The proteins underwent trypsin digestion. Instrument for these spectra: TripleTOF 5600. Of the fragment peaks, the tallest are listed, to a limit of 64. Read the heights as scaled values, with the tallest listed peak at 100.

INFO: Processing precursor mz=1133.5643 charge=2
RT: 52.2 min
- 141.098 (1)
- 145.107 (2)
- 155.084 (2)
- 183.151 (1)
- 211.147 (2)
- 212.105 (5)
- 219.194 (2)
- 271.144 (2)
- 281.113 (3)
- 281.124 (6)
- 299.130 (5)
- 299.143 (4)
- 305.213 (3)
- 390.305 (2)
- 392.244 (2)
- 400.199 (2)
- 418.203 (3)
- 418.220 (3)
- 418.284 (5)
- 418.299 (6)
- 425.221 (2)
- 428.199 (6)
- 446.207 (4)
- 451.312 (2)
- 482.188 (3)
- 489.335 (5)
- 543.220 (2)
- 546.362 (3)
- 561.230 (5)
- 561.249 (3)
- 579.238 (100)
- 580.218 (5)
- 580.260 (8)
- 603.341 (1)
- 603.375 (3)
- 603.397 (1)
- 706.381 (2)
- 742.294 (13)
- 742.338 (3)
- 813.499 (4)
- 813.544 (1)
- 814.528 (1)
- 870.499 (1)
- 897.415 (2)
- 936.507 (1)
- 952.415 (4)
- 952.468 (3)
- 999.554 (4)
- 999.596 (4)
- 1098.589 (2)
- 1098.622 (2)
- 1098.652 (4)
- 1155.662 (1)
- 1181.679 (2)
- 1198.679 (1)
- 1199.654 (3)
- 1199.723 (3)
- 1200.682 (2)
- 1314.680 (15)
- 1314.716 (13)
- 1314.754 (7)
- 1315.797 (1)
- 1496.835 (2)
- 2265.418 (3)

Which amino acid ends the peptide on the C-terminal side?
Aspartate (D)

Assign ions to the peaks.
y2 +FD = 281.113 | y5 +GGS = 482.188 | y6 +P = 579.238 | y7 +Y = 742.294 | b1 +[iTRAQ8plex]-I = 418.299 | b2 +A = 489.335 | b3 +G = 546.362 | b4 +G = 603.375 | b6 +PL = 813.499 | b8 +GE = 999.596 | b9 +V = 1098.652 | b11 +TD = 1314.716 | y6-H2O = 561.230 | b10-H2O = 1181.679 | a1 = 390.305 | int(GGP) = 212.105 | cleaved tag = 305.213

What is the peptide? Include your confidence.
[iTRAQ8plex]-IAGGPLGEVTDPLYPGGSFD - secure, 99%

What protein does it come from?
Chlorophyll a-b binding protein, chloroplastic (Ahy_A05g021819, A0A445CYP2), residues 175 to 194; the same sequence is also encoded elsewhere (other genes: 1).

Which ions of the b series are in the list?
b1, b2, b3, b4, b6, b8, b9 and b11.

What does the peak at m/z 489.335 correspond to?
The peak at m/z 489.335 is b2: the first 2 residues (IA), charge 1+.